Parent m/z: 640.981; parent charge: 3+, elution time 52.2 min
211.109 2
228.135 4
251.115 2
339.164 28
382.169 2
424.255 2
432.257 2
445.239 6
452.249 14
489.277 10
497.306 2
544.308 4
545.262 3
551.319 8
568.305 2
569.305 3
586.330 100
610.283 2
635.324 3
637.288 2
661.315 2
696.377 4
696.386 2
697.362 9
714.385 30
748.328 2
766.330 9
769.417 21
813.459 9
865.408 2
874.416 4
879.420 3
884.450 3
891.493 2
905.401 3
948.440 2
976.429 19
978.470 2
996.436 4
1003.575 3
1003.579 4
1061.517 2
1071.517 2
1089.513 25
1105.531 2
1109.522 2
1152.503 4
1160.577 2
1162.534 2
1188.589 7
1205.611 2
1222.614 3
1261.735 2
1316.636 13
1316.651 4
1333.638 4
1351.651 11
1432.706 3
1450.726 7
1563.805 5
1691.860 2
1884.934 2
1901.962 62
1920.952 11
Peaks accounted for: {"445.239": "y5", "497.306": "b6", "544.308": "y6", "769.417": "y8", "874.416": "b9", "884.450": "y9", "1152.503": "b11", "1162.534": "y11"}
Best match: GVLGGLC[+45.9877]LDYDPQVGGPSK
Match confidence: 90%
PTMs: methylthio (MMTS) blocking on C7
Chemical formula: C83H133N21O27S2
Calculated mass: 1919.9121 Da
Share of listed intensity explained: 9%
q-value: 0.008
Protein: Dynein, putative (Tb11.01.5910, Q382A7)
Position in protein: 325-343
Protein's organism: Trypanosoma brucei
Precursor neutral mass: 1919.921 Da

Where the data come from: Sample source (organism): Trypanosoma brucei. The sample: genotype: PIH1D1 RNAi knockdown. Protease used: trypsin. Run on TripleTOF 5600.